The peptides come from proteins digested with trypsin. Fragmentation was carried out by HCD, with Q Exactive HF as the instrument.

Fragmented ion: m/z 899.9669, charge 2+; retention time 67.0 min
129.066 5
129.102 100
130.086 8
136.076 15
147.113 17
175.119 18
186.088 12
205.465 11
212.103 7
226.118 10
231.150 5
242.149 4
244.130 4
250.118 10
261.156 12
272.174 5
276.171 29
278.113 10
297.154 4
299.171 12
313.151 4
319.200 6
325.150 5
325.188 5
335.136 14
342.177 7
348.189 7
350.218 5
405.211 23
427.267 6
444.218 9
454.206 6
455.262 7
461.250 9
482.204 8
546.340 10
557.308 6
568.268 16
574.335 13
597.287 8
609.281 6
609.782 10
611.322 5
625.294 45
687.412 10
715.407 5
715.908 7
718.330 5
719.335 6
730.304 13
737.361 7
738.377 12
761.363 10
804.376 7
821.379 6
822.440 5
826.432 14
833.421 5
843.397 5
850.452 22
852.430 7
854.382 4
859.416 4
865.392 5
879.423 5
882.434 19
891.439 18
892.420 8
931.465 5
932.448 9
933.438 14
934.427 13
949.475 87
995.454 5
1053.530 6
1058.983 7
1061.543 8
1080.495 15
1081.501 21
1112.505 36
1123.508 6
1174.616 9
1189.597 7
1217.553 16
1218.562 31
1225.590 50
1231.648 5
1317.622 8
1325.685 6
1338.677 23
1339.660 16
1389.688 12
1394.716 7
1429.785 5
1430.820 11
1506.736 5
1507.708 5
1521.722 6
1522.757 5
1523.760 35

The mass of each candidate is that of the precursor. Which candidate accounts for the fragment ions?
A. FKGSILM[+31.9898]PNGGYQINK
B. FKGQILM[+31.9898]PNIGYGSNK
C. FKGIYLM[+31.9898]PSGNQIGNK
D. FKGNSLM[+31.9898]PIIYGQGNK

Candidate B: FKGQILM[+31.9898]PNIGYGSNK.

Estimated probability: 90%
Peaks accounted for: y1 at 147.113 | y2 at 261.156 | y3 at 348.189 | y4 at 405.211 | y5 at 568.268 | y6 at 625.294 | y7 at 738.377 | y8 at 852.430 | y9 at 949.475 | y10 at 1112.505 | y11 at 1225.590 | y12 at 1338.677 | y14 at 1523.760 | y15(2+) at 826.432 | b2 at 276.171 | b4 at 461.250 | b5 at 574.335 | b6 at 687.412 | b7 at 850.452 | b9 at 1061.543 | b10 at 1174.616 | b11 at 1231.648 | b12 at 1394.716 | y1-18 at 129.102 | y1-17 at 130.086 | y2-17 at 244.130 | y9-18 at 931.465 | y9-17 at 932.448 | y14-17 at 1506.736 | b4-17 at 444.218 | b5-17 at 557.308 | b7-17 at 833.421 | a5 at 546.340 | p-17(2+) at 891.439 | int. GQ at 186.088 | int. PN at 212.103 | int. QI at 242.149 | int. GYG at 278.113 | int. GQI at 299.171 | int. PNI at 325.188 | int. KGQI at 427.267 | Imm-Y at 136.076